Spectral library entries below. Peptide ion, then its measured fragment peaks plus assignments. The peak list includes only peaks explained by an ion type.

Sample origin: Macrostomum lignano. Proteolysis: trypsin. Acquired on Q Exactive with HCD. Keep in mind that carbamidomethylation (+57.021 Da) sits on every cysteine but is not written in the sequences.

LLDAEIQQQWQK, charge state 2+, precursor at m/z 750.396
- 101.071 / 297 "imm Q"
- 129.102 / 999 "y1-H2O"
- 130.086 / 216 "y1-NH3"
- 147.113 / 351 "y1"
- 159.092 / 601 "imm W"
- 199.180 / 973 "a2"
- 227.175 / 428 "b2"
- 258.145 / 176 "y2-NH3"
- 316.113 / 287 "int(DAE)"
- 342.202 / 388 "b3"
- 429.197 / 283 "int(LDAE)"
- 461.249 / 263 "y3"
- 828.402 / 171 "y6-NH3"
- 845.427 / 292 "y6"
- 958.510 / 236 "y7"
- 1273.618 / 388 "y10"
Chance of being right: 0.99

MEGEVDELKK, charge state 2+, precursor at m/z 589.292
- 102.055 / 98 "imm E"
- 104.053 / 999 "imm M"
- 129.102 / 775 "y1-H2O"
- 130.086 / 199 "y1-NH3"
- 147.113 / 342 "y1"
- 159.077 / 94 "int(EG-CO)"
- 187.071 / 110 "int(EG)"
- 233.096 / 864 "a2"
- 242.186 / 116 "int(LK)"
- 245.077 / 121 "int(DE)"
- 261.091 / 533 "b2"
- 275.208 / 281 "y2"
- 318.111 / 157 "b3"
- 344.145 / 177 "int(EVD)"
- 388.292 / 161 "y3"
- 514.767 / 90 "y9-H2O++"
- 517.338 / 162 "y4"
- 632.362 / 232 "y5"
- 731.432 / 197 "y6"
- 917.495 / 708 "y8"
- 1028.518 / 84 "y9-H2O"
- 1046.538 / 271 "y9"
Chance of being right: 0.99

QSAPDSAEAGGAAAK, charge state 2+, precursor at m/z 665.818
- 101.072 / 214 "a1"
- 129.103 / 400 "y1-H2O"
- 130.087 / 139 "y1-NH3"
- 147.113 / 263 "y1"
- 185.092 / 156 "int(PD-CO)"
- 188.103 / 135 "a2"
- 198.088 / 453 "b2-H2O"
- 199.072 / 167 "b2-NH3"
- 213.088 / 653 "int(PD)"
- 216.098 / 629 "b2"
- 218.151 / 224 "y2"
- 269.125 / 509 "b3-H2O"
- 270.109 / 184 "b3-NH3"
- 287.135 / 543 "b3"
- 289.187 / 139 "y3"
- 300.119 / 246 "int(PDS)"
- 474.268 / 378 "y6"
- 522.752 / 290 "y12++"
- 545.305 / 460 "y7"
- 656.810 / 194 "parent-H2O++"
- 674.348 / 331 "y8"
- 745.386 / 313 "y9"
- 832.418 / 447 "y10"
- 947.443 / 331 "y11"
- 1044.497 / 999 "y12"
- 1115.535 / 178 "y13"
Chance of being right: 0.99

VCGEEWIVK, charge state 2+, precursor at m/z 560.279
- 102.055 / 136 "imm E"
- 129.102 / 544 "y1-H2O"
- 130.087 / 569 "y1-NH3"
- 133.043 / 640 "imm C(cam)"
- 147.113 / 898 "y1"
- 159.092 / 457 "imm W"
- 232.111 / 397 "a2"
- 246.182 / 771 "y2"
- 260.106 / 711 "b2"
- 316.113 / 437 "int(GEE)"
- 347.101 / 430 "int(CGE)"
- 359.267 / 413 "y3"
- 476.145 / 197 "int(CGEE)"
- 502.193 / 412 "int(GEEW)"
- 545.347 / 172 "y4"
- 674.387 / 197 "y5"
- 860.451 / 999 "y7"
- 1020.479 / 574 "y8"
Chance of being right: 0.99